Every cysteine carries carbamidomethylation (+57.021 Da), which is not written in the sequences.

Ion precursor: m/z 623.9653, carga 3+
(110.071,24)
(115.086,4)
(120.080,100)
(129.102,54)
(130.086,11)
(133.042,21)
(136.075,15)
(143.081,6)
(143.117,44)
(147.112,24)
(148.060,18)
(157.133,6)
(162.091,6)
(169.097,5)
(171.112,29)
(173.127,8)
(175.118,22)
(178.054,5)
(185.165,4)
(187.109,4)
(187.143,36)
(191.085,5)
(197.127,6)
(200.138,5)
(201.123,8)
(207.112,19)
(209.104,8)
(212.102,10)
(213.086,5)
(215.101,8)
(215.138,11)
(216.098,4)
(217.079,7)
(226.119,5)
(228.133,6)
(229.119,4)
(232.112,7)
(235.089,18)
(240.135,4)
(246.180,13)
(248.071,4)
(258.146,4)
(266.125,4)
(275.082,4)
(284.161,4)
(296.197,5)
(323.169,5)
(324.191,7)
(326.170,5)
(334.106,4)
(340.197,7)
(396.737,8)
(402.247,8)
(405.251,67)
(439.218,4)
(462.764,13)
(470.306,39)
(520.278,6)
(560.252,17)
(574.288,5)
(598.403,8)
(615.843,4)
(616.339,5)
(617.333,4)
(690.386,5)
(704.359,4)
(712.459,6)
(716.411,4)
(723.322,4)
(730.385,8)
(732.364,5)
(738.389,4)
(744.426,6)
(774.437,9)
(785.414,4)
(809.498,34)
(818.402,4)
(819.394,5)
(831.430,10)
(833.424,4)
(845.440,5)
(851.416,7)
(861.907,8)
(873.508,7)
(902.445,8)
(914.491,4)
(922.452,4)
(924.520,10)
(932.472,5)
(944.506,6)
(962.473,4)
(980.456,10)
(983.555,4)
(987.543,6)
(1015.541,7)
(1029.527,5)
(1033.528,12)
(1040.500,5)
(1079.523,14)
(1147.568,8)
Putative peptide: FSCNTICDKDGNVIVK - firm
PTMs: only the fixed ones; Precursor error: -1.1 ppm; Share of listed intensity explained: 26%; Cleavages seen: 8 of 15; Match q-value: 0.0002; Residues the ladder does not order: N4-I6, D8-K9, D10-I14
Peak identities: 147.112 (y1) | 246.180 (y2) | 744.426 (y7) | 987.543 (y9) | 1147.568 (y10) | 574.288 (y10^2+) | 738.389 (y13^2+) | 818.402 (y14^2+) | 861.907 (y15^2+) | 723.322 (b6) | 129.102 (y1-H2O) | 130.086 (y1-NH3) | 207.112 (a2) | 120.080 (F immonium) | 133.042 (C(cam) immonium)

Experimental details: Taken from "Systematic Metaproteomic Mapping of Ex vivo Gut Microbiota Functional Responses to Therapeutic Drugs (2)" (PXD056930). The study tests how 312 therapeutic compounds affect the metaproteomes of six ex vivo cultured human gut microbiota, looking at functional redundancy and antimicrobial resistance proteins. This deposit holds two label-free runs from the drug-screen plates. Conditions of this sample: organism: human gut metagenome; material: feces (ex vivo cultured gut microbiota). Enzyme: trypsin. MS2 spectra: HCD, acquired on Orbitrap Exploris 480.